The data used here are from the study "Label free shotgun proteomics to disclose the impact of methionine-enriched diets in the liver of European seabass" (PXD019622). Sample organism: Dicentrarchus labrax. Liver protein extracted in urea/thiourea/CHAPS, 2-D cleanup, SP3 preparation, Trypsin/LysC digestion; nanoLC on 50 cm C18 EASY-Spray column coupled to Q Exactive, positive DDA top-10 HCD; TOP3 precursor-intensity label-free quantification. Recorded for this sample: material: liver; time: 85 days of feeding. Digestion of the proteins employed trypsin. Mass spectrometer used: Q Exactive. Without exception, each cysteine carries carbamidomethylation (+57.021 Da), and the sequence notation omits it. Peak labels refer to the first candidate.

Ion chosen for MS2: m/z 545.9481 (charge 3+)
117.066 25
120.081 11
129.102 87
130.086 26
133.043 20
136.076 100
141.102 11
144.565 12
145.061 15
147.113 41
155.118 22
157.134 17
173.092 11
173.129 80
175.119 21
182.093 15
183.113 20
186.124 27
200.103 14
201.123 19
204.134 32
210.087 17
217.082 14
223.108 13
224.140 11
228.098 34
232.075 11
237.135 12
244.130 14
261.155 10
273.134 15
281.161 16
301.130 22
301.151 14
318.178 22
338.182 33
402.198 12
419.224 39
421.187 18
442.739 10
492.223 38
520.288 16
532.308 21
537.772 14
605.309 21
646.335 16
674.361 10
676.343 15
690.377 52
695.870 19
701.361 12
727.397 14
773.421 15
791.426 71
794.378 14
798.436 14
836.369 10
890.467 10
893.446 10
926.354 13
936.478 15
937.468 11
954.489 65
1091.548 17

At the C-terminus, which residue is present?
Lysine, i.e. K.

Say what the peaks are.
147.113 [y1] | 204.134 [y2] | 318.178 [y3] | 419.224 [y4] | 532.308 [y5] | 690.377 [y7] | 791.426 [y8] | 954.489 [y9] | 1091.548 [y10] | 646.335 [y12^2+] | 695.870 [y13^2+] | 145.061 [b2] | 129.102 [y1-H2O] | 130.086 [y1-NH3] | 186.124 [y2-H2O] | 301.151 [y3-NH3] | 402.198 [y4-NH3] | 773.421 [y8-H2O] | 936.478 [y9-H2O] | 937.468 [y9-NH3] | 228.098 [b3-H2O] | 117.066 [a2] | 173.129 [internal TV-CO] | 183.113 [internal TV-H2O] | 201.123 [internal TV] | 237.135 [internal VH] | 273.134 [internal HY-CO] | 301.130 [internal HY] | 338.182 [internal TVH] | 136.076 [Y immonium]

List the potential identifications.
GSTVTVHYTGTLTNGK - 99%

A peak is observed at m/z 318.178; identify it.
Peak at m/z 318.178, assigned y3: the last 3 residues (NGK), charge 1+.